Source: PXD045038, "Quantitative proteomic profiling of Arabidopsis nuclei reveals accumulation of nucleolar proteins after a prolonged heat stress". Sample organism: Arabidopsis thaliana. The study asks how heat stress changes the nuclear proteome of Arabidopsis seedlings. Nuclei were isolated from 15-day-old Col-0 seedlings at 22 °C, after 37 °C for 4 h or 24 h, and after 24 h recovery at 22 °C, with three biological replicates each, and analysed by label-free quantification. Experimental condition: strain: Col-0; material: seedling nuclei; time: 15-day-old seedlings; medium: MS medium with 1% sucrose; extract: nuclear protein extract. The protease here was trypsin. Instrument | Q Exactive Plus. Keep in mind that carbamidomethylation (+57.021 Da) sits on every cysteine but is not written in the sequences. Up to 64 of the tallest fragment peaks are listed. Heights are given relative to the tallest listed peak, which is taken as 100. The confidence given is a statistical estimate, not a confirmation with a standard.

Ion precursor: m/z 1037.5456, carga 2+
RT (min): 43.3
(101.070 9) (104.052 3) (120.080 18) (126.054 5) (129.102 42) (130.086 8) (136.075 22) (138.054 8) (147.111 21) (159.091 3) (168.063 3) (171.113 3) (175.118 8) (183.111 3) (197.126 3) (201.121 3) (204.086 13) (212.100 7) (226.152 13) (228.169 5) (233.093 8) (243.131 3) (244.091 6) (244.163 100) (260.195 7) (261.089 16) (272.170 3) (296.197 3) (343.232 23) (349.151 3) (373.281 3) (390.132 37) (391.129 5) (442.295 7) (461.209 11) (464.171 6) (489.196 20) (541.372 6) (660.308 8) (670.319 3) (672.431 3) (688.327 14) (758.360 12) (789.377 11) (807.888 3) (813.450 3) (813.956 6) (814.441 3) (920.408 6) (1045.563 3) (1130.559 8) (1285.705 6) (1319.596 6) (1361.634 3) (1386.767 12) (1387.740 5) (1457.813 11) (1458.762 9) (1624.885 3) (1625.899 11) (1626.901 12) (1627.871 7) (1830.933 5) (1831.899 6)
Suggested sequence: MEEVKATMENGVLTVVVPK
Assignment confidence: 0.99
Mods: none; Chemical formula: C90H156N22O29S2; Error: -4.0 ppm; Intensity explained: 66%; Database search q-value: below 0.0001; Order not fixed by the main ion series: M1-E2, E9-V12, L13-T14
Ions assigned:
mz,ion
104.052,imm. M
129.102,y(1)-H2O+
130.086,y(1)-NH3+
147.111,y(1)+
183.111,int TV-H2O
197.126,int VP
201.121,int TV
226.152,y(2)-H2O+
228.169,int VK
233.093,a(2)+
244.091,int EN
244.163,y(2)+
261.089,b(2)+
296.197,int VVP
343.232,y(3)+
390.132,b(3)+
442.295,y(4)+
489.196,b(4)+
541.372,y(5)+
660.308,b(12)++
670.319,b(6)-H2O+
688.327,b(6)+
758.360,b(14)-H2O++
789.377,b(7)+
807.888,b(15)-H2O++
920.408,b(8)+
1285.705,y(12)+
1319.596,b(12)+
1386.767,y(13)+
1457.813,y(14)+
1830.933,b(17)+
Likely interfering peptide: YGQDATNVGDEGGFAPNIQENKEGLELLK (3+), giving y(2)+ 260.195, b(3)+ 349.151, y(3)+ 373.281, b(4)+ 464.171, y(14)+ 1624.885